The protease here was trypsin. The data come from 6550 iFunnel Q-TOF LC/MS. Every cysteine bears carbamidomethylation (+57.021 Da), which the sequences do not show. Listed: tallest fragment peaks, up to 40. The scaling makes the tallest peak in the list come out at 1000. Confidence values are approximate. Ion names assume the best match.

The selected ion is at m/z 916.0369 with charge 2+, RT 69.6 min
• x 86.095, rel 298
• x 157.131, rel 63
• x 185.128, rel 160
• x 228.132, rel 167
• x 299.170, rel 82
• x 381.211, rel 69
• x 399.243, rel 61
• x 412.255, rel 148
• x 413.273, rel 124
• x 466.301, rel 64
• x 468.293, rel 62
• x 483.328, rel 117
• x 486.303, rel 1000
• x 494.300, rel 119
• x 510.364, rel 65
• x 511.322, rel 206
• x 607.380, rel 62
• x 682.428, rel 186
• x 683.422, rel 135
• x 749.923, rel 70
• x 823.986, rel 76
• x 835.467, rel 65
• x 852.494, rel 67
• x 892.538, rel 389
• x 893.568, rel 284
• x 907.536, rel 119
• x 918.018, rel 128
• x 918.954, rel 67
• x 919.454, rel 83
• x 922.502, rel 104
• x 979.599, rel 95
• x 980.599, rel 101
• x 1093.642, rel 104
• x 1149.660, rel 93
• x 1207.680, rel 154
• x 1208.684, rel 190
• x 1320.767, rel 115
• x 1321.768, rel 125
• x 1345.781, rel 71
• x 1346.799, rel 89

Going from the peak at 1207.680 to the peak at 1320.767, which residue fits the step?
They sit 113.087 apart, and that matches leucine or isoleucine (L/I) (residue mass 113.084).

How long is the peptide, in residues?
A total of 17 residues.

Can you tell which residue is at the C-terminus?
Arginine, written R.

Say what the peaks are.
486.303 = y4; 682.428 = y6; 979.599 = y9; 1093.642 = y10; 1207.680 = y11; 1320.767 = y12; 823.986 = y15++; 185.128 = b2; 412.255 = b4; 511.322 = b5; 852.494 = b8; 1149.660 = b11; 1345.781 = b13; 468.293 = y4-H2O; 494.300 = b5-NH3; 607.380 = b6-NH3; 835.467 = b8-NH3; 922.502 = b9-NH3; 157.131 = a2; 483.328 = a5; 907.536 = p-NH3++; 228.132 = int(LN); 299.170 = int(ALN); 86.095 = L/I immonium; 980.599 = y9 isotope; 1208.684 = y11 isotope; 1321.768 = y12 isotope

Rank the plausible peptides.
- LALNVLNNSPLPVPTLR (99%)

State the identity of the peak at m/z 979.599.
The ion observed at m/z 979.599 is y9. It represents the last 9 residues (SPLPVPTLR), charge 1+.